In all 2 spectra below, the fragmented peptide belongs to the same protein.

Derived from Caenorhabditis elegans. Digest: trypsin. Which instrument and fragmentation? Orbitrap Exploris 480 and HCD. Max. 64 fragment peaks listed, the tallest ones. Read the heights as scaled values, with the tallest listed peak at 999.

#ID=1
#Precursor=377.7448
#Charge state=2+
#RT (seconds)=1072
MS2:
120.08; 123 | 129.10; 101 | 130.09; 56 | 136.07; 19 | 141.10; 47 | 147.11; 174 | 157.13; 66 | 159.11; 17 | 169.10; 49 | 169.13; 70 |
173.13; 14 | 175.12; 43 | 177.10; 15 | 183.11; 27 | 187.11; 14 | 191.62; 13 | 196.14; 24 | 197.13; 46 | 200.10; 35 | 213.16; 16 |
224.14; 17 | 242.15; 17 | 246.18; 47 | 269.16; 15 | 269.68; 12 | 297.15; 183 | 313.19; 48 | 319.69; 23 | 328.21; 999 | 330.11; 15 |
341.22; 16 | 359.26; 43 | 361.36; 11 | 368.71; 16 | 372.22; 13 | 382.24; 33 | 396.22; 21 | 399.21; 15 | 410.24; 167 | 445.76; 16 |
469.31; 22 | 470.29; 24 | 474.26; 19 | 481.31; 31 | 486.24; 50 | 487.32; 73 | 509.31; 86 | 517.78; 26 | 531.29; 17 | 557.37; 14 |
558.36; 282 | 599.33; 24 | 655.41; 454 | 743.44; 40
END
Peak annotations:
* 328.21 = y6^2+
* 655.41 = y6
* 558.36 = y5
* 297.15 = internal PAQ
* 147.11 = y1
* 410.24 = internal PAQI
* 129.10 = y1-H2O
* 509.31 = b5
* 487.32 = y4
* 169.13 = a2
* 130.09 = y1-NH3
* 169.10 = internal PA
* 313.19 = internal AQI
* 246.18 = y2
* 141.10 = internal PA-CO
* 197.13 = b2
* 359.26 = y3
* 200.10 = internal AQ
* 481.31 = a5
* 470.29 = y4-NH3
* 319.69 = y6-NH3^2+
* 469.31 = y4-H2O
* 396.22 = b4
* 242.15 = internal QI
* 213.16 = internal IV
* 341.22 = internal QIV
Candidate: VPAQIVK
Confidence: high

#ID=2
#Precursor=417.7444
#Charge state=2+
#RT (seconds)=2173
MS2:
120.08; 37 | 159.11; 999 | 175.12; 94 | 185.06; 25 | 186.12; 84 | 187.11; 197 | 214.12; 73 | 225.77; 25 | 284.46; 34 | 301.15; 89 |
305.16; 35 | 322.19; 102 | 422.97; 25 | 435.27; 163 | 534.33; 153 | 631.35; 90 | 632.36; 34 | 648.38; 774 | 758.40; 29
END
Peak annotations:
* 159.11 = a2
* 648.38 = y5
* 187.11 = b2
* 435.27 = y3
* 534.33 = y4
* 322.19 = y2
* 175.12 = y1
* 631.35 = y5-NH3
* 301.15 = b3
* 186.12 = internal VN-CO
* 214.12 = internal VN
* 120.08 = imm F
* 305.16 = y2-NH3
Candidate: SVNVLFR
Confidence: high

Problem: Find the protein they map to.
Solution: DUF3453 domain-containing protein (symk-1, O16929).

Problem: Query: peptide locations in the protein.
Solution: VPAQIVK (508-514), SVNVLFR (921-927).

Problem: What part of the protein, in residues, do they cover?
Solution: 14/1143 residues (1%).